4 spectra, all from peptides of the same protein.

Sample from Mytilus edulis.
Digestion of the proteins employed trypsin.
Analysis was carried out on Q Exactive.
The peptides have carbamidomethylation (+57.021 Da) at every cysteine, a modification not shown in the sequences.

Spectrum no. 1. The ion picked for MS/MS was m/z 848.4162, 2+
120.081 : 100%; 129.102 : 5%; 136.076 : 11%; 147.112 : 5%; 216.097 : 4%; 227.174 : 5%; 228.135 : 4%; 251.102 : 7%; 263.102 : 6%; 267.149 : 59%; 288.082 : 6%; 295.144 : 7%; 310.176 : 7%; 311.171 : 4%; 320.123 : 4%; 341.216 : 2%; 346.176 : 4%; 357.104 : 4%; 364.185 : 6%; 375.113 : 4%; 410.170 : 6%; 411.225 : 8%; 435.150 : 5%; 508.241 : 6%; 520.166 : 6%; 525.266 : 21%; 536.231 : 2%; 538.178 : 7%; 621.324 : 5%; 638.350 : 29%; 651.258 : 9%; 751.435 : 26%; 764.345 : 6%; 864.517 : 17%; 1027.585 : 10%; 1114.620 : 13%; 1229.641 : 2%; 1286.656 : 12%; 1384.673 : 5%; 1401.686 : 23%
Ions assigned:
y1 +K 147.112
y2 +Y 310.176
y3 +T 411.225
y4 +N 525.266
y5 +L 638.350
y6 +I 751.435
y7 +I 864.517
y8 +Y 1027.585
y9 +S 1114.620
y10 +D 1229.641
y11 +G 1286.656
y12 +D 1401.686
b2 +FF 295.144
b3 +D 410.170
y1-H2O 129.102
y4-NH3 508.241
y5-NH3 621.324
y12-NH3 1384.673
a2 267.149
internal NT 216.097
internal II 227.174
internal LN 228.135
internal SY 251.102
internal FD 263.102
internal DGD 288.082
internal FDG 320.123
internal ILN 341.216
internal SYI-H2O 346.176
internal SYI 364.185
internal DGDS 375.113
internal FDGD 435.150
Imm-F 120.081
Imm-Y 136.076
Best hit: FFDGDSYIILNTYK [almost certain]

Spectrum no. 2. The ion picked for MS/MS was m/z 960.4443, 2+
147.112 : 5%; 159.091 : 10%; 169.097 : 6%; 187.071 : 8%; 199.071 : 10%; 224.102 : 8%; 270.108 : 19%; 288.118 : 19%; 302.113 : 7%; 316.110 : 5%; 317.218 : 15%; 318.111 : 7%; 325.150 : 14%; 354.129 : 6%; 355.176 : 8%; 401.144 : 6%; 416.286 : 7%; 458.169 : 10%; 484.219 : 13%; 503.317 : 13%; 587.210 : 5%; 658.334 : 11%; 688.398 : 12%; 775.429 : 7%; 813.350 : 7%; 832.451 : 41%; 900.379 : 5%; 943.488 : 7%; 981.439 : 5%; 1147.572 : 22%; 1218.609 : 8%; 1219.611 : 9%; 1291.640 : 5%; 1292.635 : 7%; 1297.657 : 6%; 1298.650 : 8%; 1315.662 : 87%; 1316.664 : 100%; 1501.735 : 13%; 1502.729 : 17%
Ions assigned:
y1 +K 147.112
y3 +GL 317.218
y4 +V 416.286
y5 +S 503.317
y7 +GQ 688.398
y8 +S 775.429
y9 +G 832.451
y11 +WE 1147.572
y12 +A 1218.609
y13 +P 1315.662
y13++ 658.334
y15 +GE 1501.735
b3 +ESA 288.118
y10-H2O 943.488
y13-H2O 1297.657
b2-H2O 199.071
b3-H2O 270.108
b4-H2O 401.144
b5-H2O 458.169
b6-H2O 587.210
internal PA 169.097
internal GE 187.071
internal MGE 318.111
internal PAW 355.176
internal EPAW 484.219
Imm-W 159.091
y12 M+1 1219.611
y13-H2O M+1 1298.650
y13 M+1 1316.664
y15 M+1 1502.729
Best hit: ESAMGEPAWEGSGQSVGLK [almost certain]

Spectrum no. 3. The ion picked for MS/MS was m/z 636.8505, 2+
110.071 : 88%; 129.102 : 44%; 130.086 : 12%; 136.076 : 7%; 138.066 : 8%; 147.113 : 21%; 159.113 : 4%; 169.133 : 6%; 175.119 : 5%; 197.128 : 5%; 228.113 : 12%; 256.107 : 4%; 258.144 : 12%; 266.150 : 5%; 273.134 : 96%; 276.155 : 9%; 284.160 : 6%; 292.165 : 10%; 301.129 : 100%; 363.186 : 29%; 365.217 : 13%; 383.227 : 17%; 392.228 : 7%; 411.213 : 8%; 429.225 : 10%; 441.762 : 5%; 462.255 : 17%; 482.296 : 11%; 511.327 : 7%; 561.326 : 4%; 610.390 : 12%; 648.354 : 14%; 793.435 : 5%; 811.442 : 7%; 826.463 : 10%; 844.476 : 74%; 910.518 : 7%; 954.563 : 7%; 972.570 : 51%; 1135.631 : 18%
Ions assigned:
y1 +K 147.113
y2 +E 276.155
y3 +S 363.186
y4 +V 462.255
y5 +V 561.326
y6 +S 648.354
y8 +PV 844.476
y9 +K 972.570
y10 +Y 1135.631
b2 +HY 301.129
b3 +K 429.225
b7 811.442
b8 +V 910.518
y1-H2O 129.102
y1-NH3 130.086
y2-H2O 258.144
y8-H2O 826.463
y9-H2O 954.563
b3-H2O 411.213
b7-H2O 793.435
a2 273.134
internal PV-CO 169.133
internal PV 197.128
internal PVS-H2O 266.150
internal PVS 284.160
internal YK 292.165
internal PVSV 383.227
internal PVSVV 482.296
Imm-H 110.071
Imm-Y 136.076
Best hit: HYKPVSVVSEK [almost certain]

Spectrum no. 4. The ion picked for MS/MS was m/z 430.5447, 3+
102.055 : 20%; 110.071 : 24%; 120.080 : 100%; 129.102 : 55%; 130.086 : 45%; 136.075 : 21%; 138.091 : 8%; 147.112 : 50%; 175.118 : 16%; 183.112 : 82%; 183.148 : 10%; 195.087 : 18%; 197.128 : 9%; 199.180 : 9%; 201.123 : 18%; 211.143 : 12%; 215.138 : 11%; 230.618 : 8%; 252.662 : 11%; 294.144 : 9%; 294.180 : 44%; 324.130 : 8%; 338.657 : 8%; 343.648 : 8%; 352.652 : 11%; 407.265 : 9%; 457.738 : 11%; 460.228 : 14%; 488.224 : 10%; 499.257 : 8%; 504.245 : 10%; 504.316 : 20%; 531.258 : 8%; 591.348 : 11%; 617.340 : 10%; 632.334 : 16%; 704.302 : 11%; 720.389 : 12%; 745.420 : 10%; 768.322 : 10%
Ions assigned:
y1 +K 147.112
y2 +F 294.180
y3 +L 407.265
y4 +P 504.316
y4++ 252.662
y5 +S 591.348
y6 +E 720.389
y8++ +GH 457.738
y9++ +M[Oxidation] 531.258
y1-H2O 129.102
y1-NH3 130.086
y9-CH4SO++ 499.257
a1 102.055
a2 201.123
internal PL-CO 183.148
internal GH 195.087
internal PL 211.143
internal GHE 324.130
Imm-H 110.071
Imm-F 120.080
Best hit: EVM[Oxidation]GHESPLFK [almost certain]

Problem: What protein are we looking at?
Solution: Actin-modulator (MEDL_13851, A0A8S3QXW2).

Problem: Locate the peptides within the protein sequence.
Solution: ESAMGEPAWEGSGQSVGLK (31-49), FFDGDSYIILNTYK (69-82), EVMGHESPLFK (130-140), HYKPVSVVSEK (382-392).

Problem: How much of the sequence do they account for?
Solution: Together they cover 55 out of 404 residues (14%).